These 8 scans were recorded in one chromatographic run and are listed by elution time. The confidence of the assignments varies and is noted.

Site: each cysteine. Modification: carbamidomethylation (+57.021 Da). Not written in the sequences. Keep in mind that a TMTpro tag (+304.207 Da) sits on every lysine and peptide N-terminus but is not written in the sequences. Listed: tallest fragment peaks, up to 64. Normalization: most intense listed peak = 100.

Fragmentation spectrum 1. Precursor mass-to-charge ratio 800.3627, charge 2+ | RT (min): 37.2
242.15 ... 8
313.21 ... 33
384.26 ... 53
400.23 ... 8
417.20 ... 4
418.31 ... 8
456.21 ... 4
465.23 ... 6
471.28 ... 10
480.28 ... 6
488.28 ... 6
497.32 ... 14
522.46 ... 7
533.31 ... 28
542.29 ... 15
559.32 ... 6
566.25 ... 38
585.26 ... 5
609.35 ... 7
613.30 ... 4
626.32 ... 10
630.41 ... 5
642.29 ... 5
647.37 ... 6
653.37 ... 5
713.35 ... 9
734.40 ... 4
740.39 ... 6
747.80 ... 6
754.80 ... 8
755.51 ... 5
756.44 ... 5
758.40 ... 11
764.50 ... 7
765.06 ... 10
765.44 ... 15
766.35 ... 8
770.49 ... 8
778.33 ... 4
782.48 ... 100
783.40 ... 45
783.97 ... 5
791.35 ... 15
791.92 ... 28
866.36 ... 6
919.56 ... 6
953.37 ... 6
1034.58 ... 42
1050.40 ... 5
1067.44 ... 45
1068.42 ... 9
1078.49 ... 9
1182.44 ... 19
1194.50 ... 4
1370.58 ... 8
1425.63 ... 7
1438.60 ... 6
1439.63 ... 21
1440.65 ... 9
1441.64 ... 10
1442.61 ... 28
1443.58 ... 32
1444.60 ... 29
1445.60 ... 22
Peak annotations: 566.25 y4, 866.36 y7 +GQD, 953.37 y8 +S, 1067.44 y9 +N, 1182.44 y10 +D, 418.31 b1 +L, 533.31 b2 +D, 647.37 b3 +N, 734.40 b4 +S, 919.56 b6 +GQ, 1034.58 b7 +D, 1194.50 b8 +C, 1425.63 b10 +CA, 1050.40 y9-NH3, 630.41 b3-NH3, 1068.42 y9 13C
Candidates, best first:
- LDNSGQDCCAR 99%

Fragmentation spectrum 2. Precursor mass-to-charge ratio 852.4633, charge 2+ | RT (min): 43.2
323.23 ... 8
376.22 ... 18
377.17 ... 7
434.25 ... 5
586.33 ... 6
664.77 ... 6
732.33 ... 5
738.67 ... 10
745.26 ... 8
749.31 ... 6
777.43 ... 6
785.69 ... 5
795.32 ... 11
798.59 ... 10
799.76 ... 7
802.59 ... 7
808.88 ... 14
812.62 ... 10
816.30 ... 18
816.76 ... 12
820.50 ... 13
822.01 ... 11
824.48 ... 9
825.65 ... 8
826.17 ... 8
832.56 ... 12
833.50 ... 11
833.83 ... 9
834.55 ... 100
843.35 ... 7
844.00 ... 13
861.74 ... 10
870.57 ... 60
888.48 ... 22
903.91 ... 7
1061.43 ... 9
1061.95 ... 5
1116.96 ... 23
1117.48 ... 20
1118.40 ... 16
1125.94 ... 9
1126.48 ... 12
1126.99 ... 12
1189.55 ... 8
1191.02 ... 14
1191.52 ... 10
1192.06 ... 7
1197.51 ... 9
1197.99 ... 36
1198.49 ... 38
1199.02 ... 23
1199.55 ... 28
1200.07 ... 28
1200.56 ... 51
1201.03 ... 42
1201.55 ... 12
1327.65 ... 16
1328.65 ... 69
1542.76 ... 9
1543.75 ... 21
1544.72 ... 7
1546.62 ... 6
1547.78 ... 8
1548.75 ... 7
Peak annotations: 888.48 y10, 1117.48 y12 +TQ, 1327.65 y14 +PI, 376.22 b1 +A, 798.59 b5-NH3, 1118.40 y12 13C
Candidates, best first:
- APITQGGGNVSGGQR via the M+1 peak 25%

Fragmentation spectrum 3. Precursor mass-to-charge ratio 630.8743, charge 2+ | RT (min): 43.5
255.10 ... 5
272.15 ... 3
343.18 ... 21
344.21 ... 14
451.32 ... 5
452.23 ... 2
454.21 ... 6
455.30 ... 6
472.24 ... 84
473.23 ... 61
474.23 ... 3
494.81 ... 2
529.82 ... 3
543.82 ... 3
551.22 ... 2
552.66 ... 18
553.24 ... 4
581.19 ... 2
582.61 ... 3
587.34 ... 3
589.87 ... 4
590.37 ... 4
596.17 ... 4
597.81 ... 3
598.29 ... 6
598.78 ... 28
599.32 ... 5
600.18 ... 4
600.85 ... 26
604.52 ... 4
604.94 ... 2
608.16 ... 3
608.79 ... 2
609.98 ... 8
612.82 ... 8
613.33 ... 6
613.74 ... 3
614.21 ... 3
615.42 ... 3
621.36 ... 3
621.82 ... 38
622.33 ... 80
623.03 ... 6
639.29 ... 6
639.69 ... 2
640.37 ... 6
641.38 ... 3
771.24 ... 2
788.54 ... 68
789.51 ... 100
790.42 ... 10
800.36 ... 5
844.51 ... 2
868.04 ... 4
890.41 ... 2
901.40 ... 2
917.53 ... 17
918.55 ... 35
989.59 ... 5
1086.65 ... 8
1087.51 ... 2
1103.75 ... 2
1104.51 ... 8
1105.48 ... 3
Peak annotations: 272.15 y2 +PR, 343.18 y3 +A, 472.24 y4 +E, 587.34 y5 +D, 788.54 b4, 917.53 b5 +E, 255.10 y2-NH3, 454.21 y4-H2O, 621.82 p-H2O++, 622.33 p-NH3++
Candidates, best first:
- RLVDEAPR via the M+1 peak 95%

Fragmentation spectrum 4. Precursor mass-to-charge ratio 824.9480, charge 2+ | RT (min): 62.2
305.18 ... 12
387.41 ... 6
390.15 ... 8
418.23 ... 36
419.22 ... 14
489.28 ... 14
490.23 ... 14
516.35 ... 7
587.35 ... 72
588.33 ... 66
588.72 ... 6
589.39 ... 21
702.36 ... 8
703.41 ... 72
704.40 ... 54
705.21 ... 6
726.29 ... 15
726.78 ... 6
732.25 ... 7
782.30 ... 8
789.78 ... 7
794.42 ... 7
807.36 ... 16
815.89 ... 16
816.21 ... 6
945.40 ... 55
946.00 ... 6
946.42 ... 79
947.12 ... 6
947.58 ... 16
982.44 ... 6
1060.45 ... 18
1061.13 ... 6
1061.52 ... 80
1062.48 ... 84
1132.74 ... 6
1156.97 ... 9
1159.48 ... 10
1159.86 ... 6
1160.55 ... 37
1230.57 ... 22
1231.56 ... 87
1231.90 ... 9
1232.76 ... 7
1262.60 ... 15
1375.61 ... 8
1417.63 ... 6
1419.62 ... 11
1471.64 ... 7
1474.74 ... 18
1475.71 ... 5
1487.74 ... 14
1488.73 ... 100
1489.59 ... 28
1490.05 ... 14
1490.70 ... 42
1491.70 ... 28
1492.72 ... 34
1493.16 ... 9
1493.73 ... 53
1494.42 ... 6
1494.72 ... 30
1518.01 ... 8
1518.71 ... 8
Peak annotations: 387.41 y3 +IVR, 516.35 y4 +E, 587.35 y5 +A, 702.36 y6 +D, 945.40 y8 +NE, 1060.45 y9 +D, 1159.48 y10 +V, 1230.57 y11 +A, 418.23 b1 +L, 489.28 b2 +A, 703.41 b4 +VD, 946.42 b6 +NE, 1061.52 b7 +D, 1132.74 b8 +A, 390.15 a1
Candidates, best first:
- LAVDNEDAEIVR via the M+1 peak 70%
- LAVDN(+0.98)EDAEIVR 30%
Either deamidation, or the instrument picked a heavier isotope.

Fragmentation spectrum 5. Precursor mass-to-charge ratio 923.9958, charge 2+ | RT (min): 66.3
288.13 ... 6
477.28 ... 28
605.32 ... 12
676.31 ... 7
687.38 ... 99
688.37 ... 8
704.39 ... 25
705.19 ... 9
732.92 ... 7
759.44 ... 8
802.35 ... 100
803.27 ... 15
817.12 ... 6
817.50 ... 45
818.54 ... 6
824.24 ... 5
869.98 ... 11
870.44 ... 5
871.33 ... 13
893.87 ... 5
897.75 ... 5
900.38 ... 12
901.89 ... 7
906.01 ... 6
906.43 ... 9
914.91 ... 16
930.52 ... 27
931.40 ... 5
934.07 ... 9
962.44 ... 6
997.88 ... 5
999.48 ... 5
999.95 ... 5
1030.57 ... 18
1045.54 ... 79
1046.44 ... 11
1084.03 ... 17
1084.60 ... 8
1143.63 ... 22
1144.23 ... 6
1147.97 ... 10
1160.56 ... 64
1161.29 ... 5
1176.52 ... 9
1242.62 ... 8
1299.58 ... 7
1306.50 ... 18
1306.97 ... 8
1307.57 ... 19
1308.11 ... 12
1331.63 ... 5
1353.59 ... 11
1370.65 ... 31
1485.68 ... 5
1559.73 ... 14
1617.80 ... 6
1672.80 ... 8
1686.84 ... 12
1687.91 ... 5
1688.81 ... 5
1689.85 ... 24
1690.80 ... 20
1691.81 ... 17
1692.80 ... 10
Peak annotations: 288.13 y2 +LR, 687.38 y6, 802.35 y7 +D, 1030.57 y9 +IN(+0.98), 1143.63 y10 +L, 1242.62 y11 +V, 1370.65 y12 +Q, 1485.68 y13 +D, 477.28 b2 +GD, 605.32 b3 +Q, 704.39 b4 +V, 817.50 b5 +L, 930.52 b6 +I, 1045.54 b7 +N(+0.98), 1160.56 b8 +D, 1331.63 b10 +GN, 1559.73 b12 +VE, 1672.80 b13 +L, 900.38 y8-NH3, 676.31 a4, 914.91 p-H2O++, 688.37 y6 13C, 705.19 b4 13C, 803.27 y7 13C, 818.54 b5 13C, 931.40 b6 13C, 1046.44 b7 13C
Candidates, best first:
- GDQVLIN(+0.98)DGNVELR 99%

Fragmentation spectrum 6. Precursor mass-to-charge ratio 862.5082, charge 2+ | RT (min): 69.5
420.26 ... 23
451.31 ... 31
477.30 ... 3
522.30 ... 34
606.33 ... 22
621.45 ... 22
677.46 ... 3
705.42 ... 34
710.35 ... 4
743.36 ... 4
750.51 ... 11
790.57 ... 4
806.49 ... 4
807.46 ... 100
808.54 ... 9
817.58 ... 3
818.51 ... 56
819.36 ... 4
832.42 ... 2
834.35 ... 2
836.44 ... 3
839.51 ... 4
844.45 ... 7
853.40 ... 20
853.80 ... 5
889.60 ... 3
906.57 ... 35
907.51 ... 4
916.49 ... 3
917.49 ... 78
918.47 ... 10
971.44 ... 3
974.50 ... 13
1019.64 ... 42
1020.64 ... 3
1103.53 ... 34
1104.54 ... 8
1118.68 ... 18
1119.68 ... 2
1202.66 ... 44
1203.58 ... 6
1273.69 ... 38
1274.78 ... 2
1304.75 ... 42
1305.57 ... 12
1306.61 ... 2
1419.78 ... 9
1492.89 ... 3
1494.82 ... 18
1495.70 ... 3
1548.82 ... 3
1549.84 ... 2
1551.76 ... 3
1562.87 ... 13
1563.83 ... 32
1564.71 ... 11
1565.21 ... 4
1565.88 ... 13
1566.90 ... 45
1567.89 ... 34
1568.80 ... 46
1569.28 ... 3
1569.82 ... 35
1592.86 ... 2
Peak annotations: 451.31 y1 +K, 522.30 y2 +A, 621.45 y3 +V, 750.51 y4 +E, 807.46 y5 +G, 906.57 y6 +V, 1019.64 y7 +L, 1118.68 y8 +V, 1304.75 y10 +GE, 420.26 b1 +N(+0.98), 477.30 b2 +G, 606.33 b3 +E, 705.42 b4 +V, 818.51 b5 +L, 917.49 b6 +V, 974.50 b7 +G, 1103.53 b8 +E, 1202.66 b9 +V, 1273.69 b10 +A, 677.46 a4, 853.40 p-H2O++, 808.54 y5 13C, 819.36 b5 13C, 907.51 y6 13C, 918.47 b6 13C, 1020.64 y7 13C, 1104.54 b8 13C, 1119.68 y8 13C, 1203.58 b9 13C, 1274.78 b10 13C, 1305.57 y10 13C
Candidates, best first:
- N(+0.98)GEVLVGEVAK 99%

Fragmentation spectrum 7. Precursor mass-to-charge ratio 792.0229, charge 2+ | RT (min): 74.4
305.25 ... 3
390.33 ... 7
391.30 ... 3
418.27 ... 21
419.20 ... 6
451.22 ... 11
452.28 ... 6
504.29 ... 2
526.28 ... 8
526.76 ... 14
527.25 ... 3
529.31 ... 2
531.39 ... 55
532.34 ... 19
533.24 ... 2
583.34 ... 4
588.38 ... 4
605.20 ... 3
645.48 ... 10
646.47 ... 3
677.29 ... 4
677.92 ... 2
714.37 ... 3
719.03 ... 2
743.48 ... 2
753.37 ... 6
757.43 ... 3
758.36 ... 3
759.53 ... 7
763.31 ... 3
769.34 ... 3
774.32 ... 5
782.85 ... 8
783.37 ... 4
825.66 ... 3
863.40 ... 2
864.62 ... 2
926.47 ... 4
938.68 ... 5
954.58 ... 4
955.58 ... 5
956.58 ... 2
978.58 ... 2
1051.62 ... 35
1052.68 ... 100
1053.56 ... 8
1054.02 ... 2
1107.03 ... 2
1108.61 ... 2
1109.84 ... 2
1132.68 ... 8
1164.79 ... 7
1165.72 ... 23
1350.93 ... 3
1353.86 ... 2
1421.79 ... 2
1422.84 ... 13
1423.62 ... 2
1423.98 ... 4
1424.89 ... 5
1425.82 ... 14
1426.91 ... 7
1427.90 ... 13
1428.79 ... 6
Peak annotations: 451.22 y1 +K, 588.38 y2 +H, 645.48 y3 +G, 954.58 y6 +PVI, 1051.62 y7 +P, 526.76 y7++, 1164.79 y8 +L, 418.27 b1 +L, 531.39 b2 +L, 390.33 a1, 419.20 b1 13C, 532.34 b2 13C, 646.47 y3 13C
Candidates, best first:
- LLPPVIGHK via the M+1 peak 99%

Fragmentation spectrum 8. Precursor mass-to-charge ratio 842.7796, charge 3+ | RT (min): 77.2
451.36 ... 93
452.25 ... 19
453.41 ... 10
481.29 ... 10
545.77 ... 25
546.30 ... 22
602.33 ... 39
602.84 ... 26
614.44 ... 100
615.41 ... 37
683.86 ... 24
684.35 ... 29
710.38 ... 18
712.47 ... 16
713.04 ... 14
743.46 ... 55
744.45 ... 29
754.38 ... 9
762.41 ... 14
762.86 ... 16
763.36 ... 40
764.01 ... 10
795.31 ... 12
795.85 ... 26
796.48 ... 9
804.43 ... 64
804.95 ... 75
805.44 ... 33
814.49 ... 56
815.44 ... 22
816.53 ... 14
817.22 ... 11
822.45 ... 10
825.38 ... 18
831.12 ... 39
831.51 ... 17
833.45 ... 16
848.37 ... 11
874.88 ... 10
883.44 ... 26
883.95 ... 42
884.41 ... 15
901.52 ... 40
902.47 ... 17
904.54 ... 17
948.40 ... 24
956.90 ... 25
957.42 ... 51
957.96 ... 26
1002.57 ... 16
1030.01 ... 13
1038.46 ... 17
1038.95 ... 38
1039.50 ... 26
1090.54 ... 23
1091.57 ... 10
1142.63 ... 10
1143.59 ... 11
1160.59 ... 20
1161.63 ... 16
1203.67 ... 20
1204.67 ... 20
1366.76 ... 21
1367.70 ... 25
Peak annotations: 451.36 y1 +K, 614.44 y2 +Y, 743.46 y3 +E, 814.49 y4 +A, 901.52 y5 +S, 1002.57 y6 +T, 1160.59 y8 +GT, 762.41 b5, 833.45 b6 +A, 904.54 b7 +A, 1090.54 b9 +GE, 545.77 b9++, 1203.67 b10 +L, 602.33 b10++, 1366.76 b11 +Y, 684.35 b11++, 712.47 b12++ +G, 763.36 b13++ +T, 957.42 b17++, 1038.95 b18++ +Y, 1142.63 y8-H2O, 1143.59 y8-NH3, 804.43 b14-H2O++, 452.25 y1 13C, 615.41 y2 13C, 902.47 y5 13C, 1091.57 b9 13C, 1161.63 y8 13C
Candidates, best first:
- N(+0.98)GTLAAAGELYGTTSAEYK 90%

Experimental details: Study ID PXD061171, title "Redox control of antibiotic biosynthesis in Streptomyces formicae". This sample is of Streptomyces formicae origin. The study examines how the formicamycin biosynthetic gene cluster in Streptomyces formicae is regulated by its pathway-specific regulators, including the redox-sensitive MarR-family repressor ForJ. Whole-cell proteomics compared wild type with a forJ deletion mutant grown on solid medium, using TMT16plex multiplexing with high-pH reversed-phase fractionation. Sample details: material: whole-cell biomass; medium: SFM agar; time: 5 days growth. Proteins were subjected to digestion with trypsin. MS2 spectra: CID, acquired on Orbitrap Eclipse. Fragments were measured at unit resolution, so match them within 0.5 m/z.